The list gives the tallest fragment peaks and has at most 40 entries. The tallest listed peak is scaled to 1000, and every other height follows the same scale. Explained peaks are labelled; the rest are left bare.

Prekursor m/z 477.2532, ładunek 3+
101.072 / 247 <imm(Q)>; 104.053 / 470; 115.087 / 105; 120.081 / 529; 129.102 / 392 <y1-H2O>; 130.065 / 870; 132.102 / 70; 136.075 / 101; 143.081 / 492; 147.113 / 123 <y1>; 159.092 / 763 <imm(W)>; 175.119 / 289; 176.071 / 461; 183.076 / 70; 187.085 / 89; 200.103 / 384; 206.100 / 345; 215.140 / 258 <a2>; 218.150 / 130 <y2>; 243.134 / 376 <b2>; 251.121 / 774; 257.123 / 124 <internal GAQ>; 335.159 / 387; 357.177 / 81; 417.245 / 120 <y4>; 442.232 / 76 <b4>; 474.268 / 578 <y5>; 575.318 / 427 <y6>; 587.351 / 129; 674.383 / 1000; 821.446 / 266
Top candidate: LEAQLGGWTGAQAK - 0.99
Molecular formula: C63H100N18O20 | Calculated monoisotopic mass: 1428.7361 Da | Bond coverage: 7 of 13 | Protein: M16 family peptidase (CCNA_02661, A0A0H3CB39) | Observed mass: 1428.738 Da

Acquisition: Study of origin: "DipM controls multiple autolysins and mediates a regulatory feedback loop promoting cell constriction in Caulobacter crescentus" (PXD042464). The biological source of the sample is Caulobacter vibrioides. Experimental condition: strain: NA1000 derivative; material: cells; extract: anti-FLAG co-immunoprecipitation after formaldehyde crosslinking. The protease used was trypsin. Run on Q Exactive Plus, fragmented with HCD.